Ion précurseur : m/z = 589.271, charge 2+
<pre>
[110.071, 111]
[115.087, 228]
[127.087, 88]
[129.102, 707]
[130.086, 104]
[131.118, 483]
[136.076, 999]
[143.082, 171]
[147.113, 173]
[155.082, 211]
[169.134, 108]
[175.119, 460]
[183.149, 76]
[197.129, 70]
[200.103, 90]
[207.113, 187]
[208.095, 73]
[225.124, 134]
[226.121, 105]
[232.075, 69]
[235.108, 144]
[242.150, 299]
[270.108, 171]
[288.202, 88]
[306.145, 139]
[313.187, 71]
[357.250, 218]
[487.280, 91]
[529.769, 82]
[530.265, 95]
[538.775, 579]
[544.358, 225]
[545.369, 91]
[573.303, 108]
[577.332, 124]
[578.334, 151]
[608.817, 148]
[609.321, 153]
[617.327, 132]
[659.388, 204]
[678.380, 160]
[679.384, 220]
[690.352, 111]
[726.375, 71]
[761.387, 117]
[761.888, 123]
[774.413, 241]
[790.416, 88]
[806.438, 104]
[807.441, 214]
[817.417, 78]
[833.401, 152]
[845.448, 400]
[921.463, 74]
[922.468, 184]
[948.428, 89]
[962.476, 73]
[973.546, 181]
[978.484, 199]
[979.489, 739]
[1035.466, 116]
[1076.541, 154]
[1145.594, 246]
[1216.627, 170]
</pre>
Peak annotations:
175.12	y1
288.20	y2
617.33	y5
833.40	y7
948.43	y8
1035.47	y9
143.08	b2
115.09	a2
Candidates, best first: {"AASDSEAEELR": "90%"}
Modifications: none
Elemental formula: C46H76N14O22
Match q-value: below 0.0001
Source protein: Protein IWS1 homolog (IWS1, G1SMN3)
Protein positions: 167-177
Precursor neutral mass: 1176.527 Da
Residues whose order the peaks leave open: S5-E6, A7-E9
Probable second peptide in the scan: VPGDQTSTTIR (2+, m/z 587.81): b2 197.13, y5 577.33, y6 678.38, y7 806.44, y8 921.46, y9 978.48

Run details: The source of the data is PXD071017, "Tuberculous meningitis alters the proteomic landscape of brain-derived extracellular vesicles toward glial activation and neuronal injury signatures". The material is from Oryctolagus cuniculus. Sample conditions: material: brain-derived extracellular vesicles. Protease used: trypsin. The instrument was Orbitrap Exploris 240.